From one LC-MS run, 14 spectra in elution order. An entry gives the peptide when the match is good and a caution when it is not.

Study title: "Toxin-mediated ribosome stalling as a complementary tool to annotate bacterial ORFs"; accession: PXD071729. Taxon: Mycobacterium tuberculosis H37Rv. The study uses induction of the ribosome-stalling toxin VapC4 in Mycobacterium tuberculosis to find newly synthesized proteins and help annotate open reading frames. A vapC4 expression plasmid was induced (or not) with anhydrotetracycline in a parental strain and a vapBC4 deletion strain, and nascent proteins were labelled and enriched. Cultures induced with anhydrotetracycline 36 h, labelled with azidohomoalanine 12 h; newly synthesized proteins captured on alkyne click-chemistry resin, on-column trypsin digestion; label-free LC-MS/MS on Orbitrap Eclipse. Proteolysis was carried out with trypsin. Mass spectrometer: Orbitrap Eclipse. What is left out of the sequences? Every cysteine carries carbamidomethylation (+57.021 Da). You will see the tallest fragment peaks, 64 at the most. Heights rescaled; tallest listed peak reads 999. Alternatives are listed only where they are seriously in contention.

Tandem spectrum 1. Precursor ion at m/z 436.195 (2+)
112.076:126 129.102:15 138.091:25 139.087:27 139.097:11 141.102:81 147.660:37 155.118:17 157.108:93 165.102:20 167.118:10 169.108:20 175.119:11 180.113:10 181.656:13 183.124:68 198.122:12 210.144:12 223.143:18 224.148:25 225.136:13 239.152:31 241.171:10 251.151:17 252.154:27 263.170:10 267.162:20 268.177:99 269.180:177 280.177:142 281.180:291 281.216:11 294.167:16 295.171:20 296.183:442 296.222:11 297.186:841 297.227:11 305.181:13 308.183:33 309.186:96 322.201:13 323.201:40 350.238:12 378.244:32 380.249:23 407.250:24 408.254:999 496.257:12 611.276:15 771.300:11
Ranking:
- VCDGTYR isolated at M+1 (leaning, 70%)
Assignments: 175.119 -> y(1)+ +R; 496.257 -> y(4)+ +GTY; 611.276 -> y(5)+ +D; 771.300 -> y(6)+ +C; 157.108 -> y(1)-H2O+

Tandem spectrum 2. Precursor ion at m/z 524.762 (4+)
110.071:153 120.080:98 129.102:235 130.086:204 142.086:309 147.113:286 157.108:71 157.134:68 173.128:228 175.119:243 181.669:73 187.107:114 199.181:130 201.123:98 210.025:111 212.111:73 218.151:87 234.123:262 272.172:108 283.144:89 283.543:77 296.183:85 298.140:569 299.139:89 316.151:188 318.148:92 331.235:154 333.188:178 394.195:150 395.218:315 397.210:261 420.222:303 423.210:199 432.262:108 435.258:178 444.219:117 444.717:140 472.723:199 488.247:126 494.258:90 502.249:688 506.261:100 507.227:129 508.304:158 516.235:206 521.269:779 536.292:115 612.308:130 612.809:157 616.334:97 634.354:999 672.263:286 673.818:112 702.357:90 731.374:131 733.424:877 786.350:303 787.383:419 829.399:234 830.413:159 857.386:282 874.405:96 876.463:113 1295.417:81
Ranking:
- RHEPDGGVSFHHHEVVGAK isolated at M+1 (fairly confident, 85%)
Elemental formula: C91H135N31O27
Calculated monoisotopic mass: 2094.0144 Da
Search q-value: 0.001
Assignments: 147.113 -> y(1)+ +K; 218.151 -> y(2)+ +A; 876.463 -> y(8)+; 702.357 -> y(13)++; 423.210 -> b(3)+ +RHE; 212.111 -> b(3)++; 318.148 -> b(5)++ +PD; 129.102 -> y(1)-H2O+; 130.086 -> y(1)-NH3+; 201.123 -> y(2)-NH3+; 502.249 -> b(4)-H2O+; 395.218 -> a(3)+; 110.071 -> Imm-H; 120.080 -> Imm-F

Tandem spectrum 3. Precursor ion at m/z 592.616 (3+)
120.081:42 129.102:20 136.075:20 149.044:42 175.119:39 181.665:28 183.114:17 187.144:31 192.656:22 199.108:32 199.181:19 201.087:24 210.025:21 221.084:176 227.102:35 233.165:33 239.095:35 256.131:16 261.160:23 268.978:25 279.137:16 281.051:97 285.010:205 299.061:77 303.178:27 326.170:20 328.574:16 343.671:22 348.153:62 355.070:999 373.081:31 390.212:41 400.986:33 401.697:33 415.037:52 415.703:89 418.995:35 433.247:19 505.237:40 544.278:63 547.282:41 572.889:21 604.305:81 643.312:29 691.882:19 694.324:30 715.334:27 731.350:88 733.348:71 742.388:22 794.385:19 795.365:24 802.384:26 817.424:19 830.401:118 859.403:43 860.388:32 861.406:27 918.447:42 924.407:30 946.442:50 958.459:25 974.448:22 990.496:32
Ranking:
- RLW[Dioxidation]ENAGSPEVDTNR (leaning, 80%)
Assignments: 175.119 -> y(1)+ +R; 390.212 -> y(3)+ +TN; 505.237 -> y(4)+ +D; 604.305 -> y(5)+ +V; 733.348 -> y(6)+ +E; 830.401 -> y(7)+ +P; 415.703 -> y(7)++; 974.448 -> y(9)+ +GS; 731.350 -> b(5)+; 802.384 -> b(6)+ +A; 401.697 -> b(6)++; 859.403 -> b(7)+ +G; 946.442 -> b(8)+ +S; 715.334 -> y(6)-H2O+; 918.447 -> a(8)+; 326.170 -> int(PEV)

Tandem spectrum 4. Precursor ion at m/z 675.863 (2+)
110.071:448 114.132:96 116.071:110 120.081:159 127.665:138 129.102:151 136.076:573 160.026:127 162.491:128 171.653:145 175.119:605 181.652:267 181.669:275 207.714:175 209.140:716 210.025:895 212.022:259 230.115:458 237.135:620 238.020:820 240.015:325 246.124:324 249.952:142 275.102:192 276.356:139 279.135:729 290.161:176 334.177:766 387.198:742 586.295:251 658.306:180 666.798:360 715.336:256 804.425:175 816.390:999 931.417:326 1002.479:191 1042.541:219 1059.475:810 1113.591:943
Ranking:
- HVALITVNDPDR isolated at M+1 (confident, 99%)
Elemental formula: C58H96N18O19
Calculated monoisotopic mass: 1348.7099 Da
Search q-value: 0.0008
Assignments: 175.119 -> y(1)+ +R; 387.198 -> y(3)+ +PD; 715.336 -> y(6)+ +VND; 816.390 -> y(7)+ +T; 1042.541 -> y(9)+ +LI; 1113.591 -> y(10)+ +A; 237.135 -> b(2)+ +HV; 290.161 -> b(3)-H2O+; 209.140 -> a(2)+; 110.071 -> Imm-H

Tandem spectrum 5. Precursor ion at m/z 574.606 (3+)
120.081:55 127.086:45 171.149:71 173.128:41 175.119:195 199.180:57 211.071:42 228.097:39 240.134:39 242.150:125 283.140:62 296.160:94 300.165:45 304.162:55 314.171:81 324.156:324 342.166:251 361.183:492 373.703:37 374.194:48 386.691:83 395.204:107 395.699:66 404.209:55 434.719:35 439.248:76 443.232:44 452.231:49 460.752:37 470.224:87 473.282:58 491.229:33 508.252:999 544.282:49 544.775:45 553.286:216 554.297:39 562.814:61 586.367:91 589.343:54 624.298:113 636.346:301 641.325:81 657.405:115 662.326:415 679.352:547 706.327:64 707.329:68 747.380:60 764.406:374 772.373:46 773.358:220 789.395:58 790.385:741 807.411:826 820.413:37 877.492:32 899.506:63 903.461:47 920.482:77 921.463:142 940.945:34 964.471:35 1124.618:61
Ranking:
- ASGGPSGPFYDGAVFHR (doubtful, 30%)
Assignments: 175.119 -> y(1)+ +R; 964.471 -> y(8)+; 624.298 -> y(11)-H2O++; 773.358 -> y(15)-H2O++; 120.081 -> Imm-F

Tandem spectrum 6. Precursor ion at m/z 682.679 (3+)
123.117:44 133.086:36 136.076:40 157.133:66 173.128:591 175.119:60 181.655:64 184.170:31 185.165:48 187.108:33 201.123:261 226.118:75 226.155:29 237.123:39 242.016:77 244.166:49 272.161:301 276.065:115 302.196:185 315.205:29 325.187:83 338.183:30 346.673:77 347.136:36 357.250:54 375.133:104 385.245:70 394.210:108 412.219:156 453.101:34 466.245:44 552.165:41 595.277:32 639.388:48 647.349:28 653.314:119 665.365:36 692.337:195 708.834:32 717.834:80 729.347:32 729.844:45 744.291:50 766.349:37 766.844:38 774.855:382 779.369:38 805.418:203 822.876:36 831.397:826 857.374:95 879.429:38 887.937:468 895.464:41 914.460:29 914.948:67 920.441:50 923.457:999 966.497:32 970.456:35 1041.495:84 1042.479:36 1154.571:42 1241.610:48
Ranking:
- SLAILNENRDDLPEQYR (confident, 99%)
Elemental formula: C87H140N26O31
Calculated monoisotopic mass: 2045.0178 Da
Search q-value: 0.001
Assignments: 175.119 -> y(1)+ +R; 338.183 -> y(2)+ +Y; 466.245 -> y(3)+ +Q; 595.277 -> y(4)+ +E; 692.337 -> y(5)+ +P; 346.673 -> y(5)++; 805.418 -> y(6)+ +L; 920.441 -> y(7)+ +D; 653.314 -> y(10)++ +NRD; 717.834 -> y(11)++ +E; 774.855 -> y(12)++ +N; 831.397 -> y(13)++ +L; 887.937 -> y(14)++ +I; 923.457 -> y(15)++ +A; 201.123 -> b(2)+ +SL; 272.161 -> b(3)+ +A; 385.245 -> b(4)+ +I; 1241.610 -> b(11)+; 394.210 -> y(6)-H2O++; 708.834 -> y(11)-H2O++; 766.349 -> y(12)-NH3++; 822.876 -> y(13)-NH3++; 879.429 -> y(14)-NH3++; 914.460 -> y(15)-H2O++; 914.948 -> y(15)-NH3++; 173.128 -> a(2)+; 244.166 -> a(3)+; 357.250 -> a(4)+; 136.076 -> Imm-Y; 766.844 -> y(12)-NH3++ iso1

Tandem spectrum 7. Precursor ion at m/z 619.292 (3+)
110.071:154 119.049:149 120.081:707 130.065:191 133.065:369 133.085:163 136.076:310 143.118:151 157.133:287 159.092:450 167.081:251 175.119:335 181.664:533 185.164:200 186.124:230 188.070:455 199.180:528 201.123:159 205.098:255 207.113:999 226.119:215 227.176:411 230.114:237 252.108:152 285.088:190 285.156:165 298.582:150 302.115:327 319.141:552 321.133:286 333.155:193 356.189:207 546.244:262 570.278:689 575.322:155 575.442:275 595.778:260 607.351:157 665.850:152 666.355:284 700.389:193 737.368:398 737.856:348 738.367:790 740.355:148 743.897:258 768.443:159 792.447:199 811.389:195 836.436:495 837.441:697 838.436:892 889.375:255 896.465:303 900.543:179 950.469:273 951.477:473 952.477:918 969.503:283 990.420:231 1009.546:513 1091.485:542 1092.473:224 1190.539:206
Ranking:
- SFFANVVTTHTW[Dioxidation]EER (leaning, 80%)
Assignments: 175.119 -> y(1)+ +R; 889.375 -> y(6)+; 990.420 -> y(7)+ +T; 1091.485 -> y(8)+ +T; 546.244 -> y(8)++; 1190.539 -> y(9)+ +V; 595.778 -> y(9)++; 737.856 -> y(12)++ +ANV; 811.389 -> y(13)++ +F; 950.469 -> b(9)-NH3+; 207.113 -> a(2)+; 285.156 -> int(ANV); 333.155 -> int(FAN); 110.071 -> Imm-H; 120.081 -> Imm-F; 159.092 -> Imm-W

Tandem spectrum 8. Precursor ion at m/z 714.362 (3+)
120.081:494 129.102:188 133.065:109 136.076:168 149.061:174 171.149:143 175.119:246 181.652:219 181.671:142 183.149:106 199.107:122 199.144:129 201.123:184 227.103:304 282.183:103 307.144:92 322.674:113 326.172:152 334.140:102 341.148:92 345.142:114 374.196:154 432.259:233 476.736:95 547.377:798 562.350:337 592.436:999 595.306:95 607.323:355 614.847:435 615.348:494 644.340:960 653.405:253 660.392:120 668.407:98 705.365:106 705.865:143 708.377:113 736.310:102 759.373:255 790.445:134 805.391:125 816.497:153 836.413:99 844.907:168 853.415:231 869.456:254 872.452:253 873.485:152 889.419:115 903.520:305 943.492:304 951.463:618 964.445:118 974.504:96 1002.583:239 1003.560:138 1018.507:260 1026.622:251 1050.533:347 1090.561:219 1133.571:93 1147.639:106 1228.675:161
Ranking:
- HGAEIVTGADVFALDPDGTVR isolated at M+1 (confident, 99%)
Elemental formula: C93H146N26O32
Calculated monoisotopic mass: 2139.0596 Da
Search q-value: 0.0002
Assignments: 175.119 -> y(1)+ +R; 432.259 -> y(4)+ +GTV; 644.340 -> y(6)+ +PD; 322.674 -> y(6)++; 759.373 -> y(7)+ +D; 872.452 -> y(8)+ +L; 943.492 -> y(9)+ +A; 1090.561 -> y(10)+ +F; 595.306 -> y(11)++ +V; 607.323 -> b(6)+; 708.377 -> b(7)+ +T; 951.463 -> b(10)+ +GAD; 1050.533 -> b(11)+ +V; 374.196 -> b(8)-H2O++; 326.172 -> int(LDP); 345.142 -> int(TGAD); 120.081 -> Imm-F

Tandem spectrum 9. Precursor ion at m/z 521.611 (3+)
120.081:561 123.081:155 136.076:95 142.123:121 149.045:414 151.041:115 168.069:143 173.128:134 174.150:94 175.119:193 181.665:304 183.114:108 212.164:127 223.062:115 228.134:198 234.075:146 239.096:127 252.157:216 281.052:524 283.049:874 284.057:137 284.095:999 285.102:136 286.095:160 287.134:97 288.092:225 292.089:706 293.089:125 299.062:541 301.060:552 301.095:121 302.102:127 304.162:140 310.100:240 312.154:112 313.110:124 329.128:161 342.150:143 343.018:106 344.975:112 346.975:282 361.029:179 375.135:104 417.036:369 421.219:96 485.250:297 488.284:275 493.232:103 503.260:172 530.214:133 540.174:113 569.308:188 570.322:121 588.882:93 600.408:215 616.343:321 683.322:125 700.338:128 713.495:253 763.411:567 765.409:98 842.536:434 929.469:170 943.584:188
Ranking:
- INVQNMVFQAIER isolated at M+1 (confident, 99%)
Elemental formula: C68H112N20O20S
Calculated monoisotopic mass: 1560.8082 Da
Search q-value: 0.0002
Assignments: 175.119 -> y(1)+ +R; 304.162 -> y(2)+ +E; 488.284 -> y(4)+ +AI; 616.343 -> y(5)+ +Q; 763.411 -> y(6)+ +F; 228.134 -> b(2)+ +IN; 569.308 -> b(5)+ +VQN; 700.338 -> b(6)+ +M; 287.134 -> y(2)-NH3+; 683.322 -> b(6)-NH3+; 120.081 -> Imm-F

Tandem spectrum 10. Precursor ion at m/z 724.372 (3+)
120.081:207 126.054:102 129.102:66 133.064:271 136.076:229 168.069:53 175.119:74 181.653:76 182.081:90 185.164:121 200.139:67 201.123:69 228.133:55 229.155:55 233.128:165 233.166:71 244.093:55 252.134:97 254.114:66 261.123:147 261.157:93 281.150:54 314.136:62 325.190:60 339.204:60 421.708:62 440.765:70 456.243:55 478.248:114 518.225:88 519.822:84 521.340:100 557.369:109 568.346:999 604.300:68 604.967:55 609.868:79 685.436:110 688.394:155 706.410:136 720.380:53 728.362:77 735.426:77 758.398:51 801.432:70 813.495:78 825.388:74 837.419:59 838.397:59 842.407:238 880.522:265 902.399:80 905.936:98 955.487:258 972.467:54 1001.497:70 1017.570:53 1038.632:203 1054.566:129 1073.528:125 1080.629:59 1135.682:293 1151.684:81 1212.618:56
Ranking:
- FIVHADIYDDFVDKFVAR isolated at M+1 (tentative, 60%)
Assignments: 175.119 -> y(1)+ +R; 735.426 -> y(6)+; 837.419 -> y(14)++; 905.936 -> y(15)++ +H; 604.300 -> y(15)+++; 955.487 -> y(16)++ +V; 261.157 -> b(2)+ +FI; 233.166 -> a(2)+; 120.081 -> Imm-F; 136.076 -> Imm-Y

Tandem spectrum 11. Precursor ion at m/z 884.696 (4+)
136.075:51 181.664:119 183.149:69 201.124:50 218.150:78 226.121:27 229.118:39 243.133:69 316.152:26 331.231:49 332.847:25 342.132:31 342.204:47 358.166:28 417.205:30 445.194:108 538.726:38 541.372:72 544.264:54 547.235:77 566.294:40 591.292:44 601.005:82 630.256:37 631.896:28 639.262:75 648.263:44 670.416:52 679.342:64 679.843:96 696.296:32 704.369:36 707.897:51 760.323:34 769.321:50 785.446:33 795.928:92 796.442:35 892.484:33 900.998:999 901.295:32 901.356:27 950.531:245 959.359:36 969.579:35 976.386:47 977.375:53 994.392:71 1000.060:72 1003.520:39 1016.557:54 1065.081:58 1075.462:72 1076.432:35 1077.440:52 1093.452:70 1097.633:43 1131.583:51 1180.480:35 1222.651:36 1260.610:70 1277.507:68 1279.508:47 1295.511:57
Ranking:
- QPDGGW[Trp->Kynurenin]GEYVSDLEVVPIGGEHIQAIDEPIIAK (leaning, 80%)
Assignments: 218.150 -> y(2)+ +AK; 331.231 -> y(3)+ +I; 541.372 -> y(5)+ +PI; 670.416 -> y(6)+ +E; 785.446 -> y(7)+ +D; 969.579 -> y(9)+ +AI; 1097.633 -> y(10)+ +Q; 795.928 -> y(15)++; 900.998 -> y(17)++ +PI; 601.005 -> y(17)+++; 950.531 -> y(18)++ +V; 1000.060 -> y(19)++ +V; 226.121 -> b(2)+ +QP; 994.392 -> b(9)+; 1093.452 -> b(10)+ +V; 1180.480 -> b(11)+ +S; 1295.511 -> b(12)+ +D; 201.124 -> y(2)-NH3+; 892.484 -> y(17)-NH3++; 976.386 -> b(9)-H2O+; 977.375 -> b(9)-NH3+; 1075.462 -> b(10)-H2O+; 1076.432 -> b(10)-NH3+; 1277.507 -> b(12)-H2O+; 229.118 -> int(DL); 243.133 -> int(LE); 316.152 -> int(SDL); 342.132 -> int(DEP); 342.204 -> int(LEV); 445.194 -> int(SDLE); 591.292 -> int(PIGGEH); 136.075 -> Imm-Y

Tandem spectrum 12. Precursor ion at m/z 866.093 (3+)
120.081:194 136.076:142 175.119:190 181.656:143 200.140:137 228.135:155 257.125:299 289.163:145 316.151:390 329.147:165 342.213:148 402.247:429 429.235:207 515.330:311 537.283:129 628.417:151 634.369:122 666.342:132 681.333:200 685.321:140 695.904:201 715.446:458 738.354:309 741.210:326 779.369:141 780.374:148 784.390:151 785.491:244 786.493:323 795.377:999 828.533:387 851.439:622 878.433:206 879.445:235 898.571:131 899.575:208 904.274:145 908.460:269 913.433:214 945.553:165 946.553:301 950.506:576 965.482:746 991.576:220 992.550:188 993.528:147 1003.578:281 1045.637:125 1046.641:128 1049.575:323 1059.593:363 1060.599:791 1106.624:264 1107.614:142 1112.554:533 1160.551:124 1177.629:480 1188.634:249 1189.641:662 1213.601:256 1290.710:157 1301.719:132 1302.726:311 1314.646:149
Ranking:
- AANIDEAVEIANATTFGLGSNAW[Trp->Kynurenin]TR (fairly confident, 85%)
Elemental formula: C111H174N32O40
Calculated monoisotopic mass: 2595.2565 Da
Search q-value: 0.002
Assignments: 175.119 -> y(1)+ +R; 537.283 -> y(4)+ +AW[Trp->Kynurenin]T; 738.354 -> y(6)+ +SN; 795.377 -> y(7)+ +G; 908.460 -> y(8)+ +L; 965.482 -> y(9)+ +G; 1112.554 -> y(10)+ +F; 1213.601 -> y(11)+ +T; 1314.646 -> y(12)+ +T; 257.125 -> b(3)+ +AAN; 685.321 -> b(7)+; 784.390 -> b(8)+ +V; 913.433 -> b(9)+ +E; 228.135 -> int(GLG); 120.081 -> Imm-F

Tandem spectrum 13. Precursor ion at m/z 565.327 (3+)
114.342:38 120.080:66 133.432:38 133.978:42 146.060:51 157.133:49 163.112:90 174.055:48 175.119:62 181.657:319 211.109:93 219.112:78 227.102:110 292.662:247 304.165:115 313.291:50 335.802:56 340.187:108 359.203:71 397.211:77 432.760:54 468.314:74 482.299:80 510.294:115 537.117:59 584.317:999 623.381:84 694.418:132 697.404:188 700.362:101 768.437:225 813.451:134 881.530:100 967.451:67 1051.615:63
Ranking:
- LW[Trp->Kynurenin]PELGLLALPQSPR (fairly confident, 85%)
Elemental formula: C79H128N20O21
Calculated monoisotopic mass: 1692.9563 Da
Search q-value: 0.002
Assignments: 175.119 -> y(1)+ +R; 359.203 -> y(3)+ +SP; 584.317 -> y(5)+ +PQ; 292.662 -> y(5)++; 697.404 -> y(6)+ +L; 768.437 -> y(7)+ +A; 881.530 -> y(8)+ +L; 1051.615 -> y(10)+ +GL; 304.165 -> b(2)+ +LW[Trp->Kynurenin]; 700.362 -> b(6)+; 813.451 -> b(7)+ +L; 227.102 -> int(PE); 340.187 -> int(PEL); 397.211 -> int(PELG); 510.294 -> int(PELGL); 623.381 -> int(PELGLL)

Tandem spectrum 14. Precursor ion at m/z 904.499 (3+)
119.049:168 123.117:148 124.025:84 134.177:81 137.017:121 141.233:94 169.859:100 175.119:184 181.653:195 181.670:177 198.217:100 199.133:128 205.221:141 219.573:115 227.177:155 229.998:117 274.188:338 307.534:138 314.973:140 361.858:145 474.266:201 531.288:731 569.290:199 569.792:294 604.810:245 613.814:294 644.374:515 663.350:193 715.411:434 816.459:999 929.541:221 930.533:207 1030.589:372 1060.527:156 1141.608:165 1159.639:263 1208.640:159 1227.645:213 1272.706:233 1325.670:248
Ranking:
- ISGSLHMTVQTAVLIETLTALGAEVR isolated at M+1 (confident, 99%)
Elemental formula: C118H204N32O38S
Calculated monoisotopic mass: 2709.4735 Da
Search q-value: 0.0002
Assignments: 175.119 -> y(1)+ +R; 274.188 -> y(2)+ +V; 474.266 -> y(4)+ +AE; 531.288 -> y(5)+ +G; 644.374 -> y(6)+ +L; 715.411 -> y(7)+ +A; 816.459 -> y(8)+ +T; 929.541 -> y(9)+ +L; 1030.589 -> y(10)+ +T; 1159.639 -> y(11)+ +E; 1272.706 -> y(12)+ +I; 613.814 -> b(12)++; 663.350 -> b(13)++ +V; 1141.608 -> y(11)-H2O+; 569.290 -> b(11)-H2O++; 604.810 -> b(12)-H2O++; 227.177 -> int(LI); 569.792 -> b(11)-H2O++ iso1